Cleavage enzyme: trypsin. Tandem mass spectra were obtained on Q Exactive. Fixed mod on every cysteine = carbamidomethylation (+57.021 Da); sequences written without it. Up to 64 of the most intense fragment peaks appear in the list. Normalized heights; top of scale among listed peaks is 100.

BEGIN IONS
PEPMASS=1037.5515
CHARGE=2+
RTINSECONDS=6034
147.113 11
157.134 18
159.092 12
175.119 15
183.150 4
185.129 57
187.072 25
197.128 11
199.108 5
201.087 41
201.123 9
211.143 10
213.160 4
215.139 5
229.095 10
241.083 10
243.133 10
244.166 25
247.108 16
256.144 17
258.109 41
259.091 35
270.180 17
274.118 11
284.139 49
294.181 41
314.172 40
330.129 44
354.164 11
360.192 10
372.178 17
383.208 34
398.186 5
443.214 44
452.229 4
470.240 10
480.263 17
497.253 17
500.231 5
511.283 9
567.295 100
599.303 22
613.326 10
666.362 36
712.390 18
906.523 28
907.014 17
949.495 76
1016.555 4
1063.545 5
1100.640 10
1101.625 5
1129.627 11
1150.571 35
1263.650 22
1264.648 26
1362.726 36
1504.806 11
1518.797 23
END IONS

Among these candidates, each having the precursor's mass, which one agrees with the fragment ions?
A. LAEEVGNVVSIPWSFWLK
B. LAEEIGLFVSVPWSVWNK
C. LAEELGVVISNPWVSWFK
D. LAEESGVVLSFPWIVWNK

C, sequence LAEELGVVISNPWVSWFK. Matched b and y fragment ions: 5 for A, 6 for B, 16 for C and 4 for D.

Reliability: 99%
Identified fragments: 147.113 y1, 157.134 a2, 159.092 Imm-W, 185.129 b2, 201.087 int AE, 201.123 int IS, 213.160 int VI, 215.139 int EL-28, 241.083 int EE-18, 243.133 int EL, 256.144 int PW-28, 259.091 int EE, 270.180 int LGV, 274.118 int SW, 284.139 int PW, 294.181 y2, 314.172 b3, 330.129 int AEE, 354.164 int EEL-18, 372.178 int EEL, 383.208 int PWV, 398.186 int NPW, 443.214 b4, 470.240 int PWVS, 480.263 y3, 497.253 int NPWV, 567.295 y4, 613.326 b6, 666.362 y5, 712.390 b7, 906.523 b9-18, 949.495 y7, 1063.545 y8, 1150.571 y9, 1263.650 y10, 1264.648 y10 iso1, 1362.726 y11, 1518.797 y13